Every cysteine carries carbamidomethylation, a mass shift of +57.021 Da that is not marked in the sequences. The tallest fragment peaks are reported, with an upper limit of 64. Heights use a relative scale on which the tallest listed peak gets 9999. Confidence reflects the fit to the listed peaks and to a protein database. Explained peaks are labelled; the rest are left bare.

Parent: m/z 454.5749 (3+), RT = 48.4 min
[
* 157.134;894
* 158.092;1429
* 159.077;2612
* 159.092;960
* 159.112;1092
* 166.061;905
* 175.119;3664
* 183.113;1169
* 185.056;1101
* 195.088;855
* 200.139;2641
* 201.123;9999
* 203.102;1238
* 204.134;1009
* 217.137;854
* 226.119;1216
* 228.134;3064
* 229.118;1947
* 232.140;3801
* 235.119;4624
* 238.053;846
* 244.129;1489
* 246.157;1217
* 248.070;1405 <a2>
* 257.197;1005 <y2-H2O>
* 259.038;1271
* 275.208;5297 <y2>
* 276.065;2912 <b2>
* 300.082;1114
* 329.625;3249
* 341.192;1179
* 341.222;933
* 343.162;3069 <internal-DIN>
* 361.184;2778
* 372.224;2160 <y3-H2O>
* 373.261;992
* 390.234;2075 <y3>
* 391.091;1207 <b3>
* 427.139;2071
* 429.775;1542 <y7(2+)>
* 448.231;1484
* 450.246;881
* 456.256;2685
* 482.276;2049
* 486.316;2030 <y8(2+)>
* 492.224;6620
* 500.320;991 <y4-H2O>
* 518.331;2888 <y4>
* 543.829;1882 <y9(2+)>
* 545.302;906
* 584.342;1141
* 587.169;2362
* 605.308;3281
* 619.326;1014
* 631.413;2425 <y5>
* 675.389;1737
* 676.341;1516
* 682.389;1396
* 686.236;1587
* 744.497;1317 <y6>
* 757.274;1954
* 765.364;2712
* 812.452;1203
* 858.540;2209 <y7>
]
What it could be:
  DCDINLIKDKK - almost certain
PTMs: only the fixed ones; Chemical formula: C57H100N16O20S; Precursor mass error: +0.6 ppm; Intensity explained: 26%; Bond coverage: 8 of 10; Source protein: Ketol-acid reductoisomerase (NADP(+)) (ilvC, Q5LTP7); Residues: 8-18; Measured neutral mass: 1360.703 Da

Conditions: Organisms in this study: Alteromonas macleodii and Ruegeria pomeroyi DSS-3. Sample details: strain: DSS-3; material: cells; medium: glucose + acetate. The protein sample was treated with trypsin for digestion. The instrument was Orbitrap Fusion.